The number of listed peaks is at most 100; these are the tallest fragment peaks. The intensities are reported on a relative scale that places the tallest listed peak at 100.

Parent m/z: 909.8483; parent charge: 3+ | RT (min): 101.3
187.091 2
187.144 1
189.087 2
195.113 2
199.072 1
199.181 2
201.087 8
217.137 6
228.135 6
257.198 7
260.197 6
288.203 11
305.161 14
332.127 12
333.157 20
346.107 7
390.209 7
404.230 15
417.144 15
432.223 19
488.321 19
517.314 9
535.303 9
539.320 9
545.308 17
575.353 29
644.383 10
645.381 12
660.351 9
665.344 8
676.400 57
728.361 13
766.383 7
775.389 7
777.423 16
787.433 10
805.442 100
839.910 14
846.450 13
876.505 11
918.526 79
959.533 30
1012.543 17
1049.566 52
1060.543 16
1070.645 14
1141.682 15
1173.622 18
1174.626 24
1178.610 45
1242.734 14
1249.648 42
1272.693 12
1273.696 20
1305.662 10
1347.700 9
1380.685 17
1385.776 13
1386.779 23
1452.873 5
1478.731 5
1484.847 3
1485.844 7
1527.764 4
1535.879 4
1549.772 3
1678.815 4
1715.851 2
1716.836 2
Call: NLVHAIESLPGSGPLTALDQDLLLLK (probable, 90%)
Modified residues: none
Theoretical neutral mass: 2726.5218 Da
Precursor mass error: +0.5 ppm
Matched intensity: 12%
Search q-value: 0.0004
Protein: Oxysterol-binding protein-related protein 10 (Osbpl10, S4R1M9)
Residues: 256-281
Peak identities: y3++ (187.14), b2+ (228.14), y2+ (260.20), b5+ (535.30), b7+ (777.42), b8-H2O+ (846.45), b9-H2O+ (959.53), y9+ (1070.65), y10+ (1141.68), y11+ (1242.73), y13+ (1452.87)

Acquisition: Source species: Mus musculus. Sample details: material: nuclear extract; extract: GFP-trap immunoprecipitate. The protease here was trypsin. Spectra were acquired by HCD fragmentation; the instrument was Q Exactive HF-X.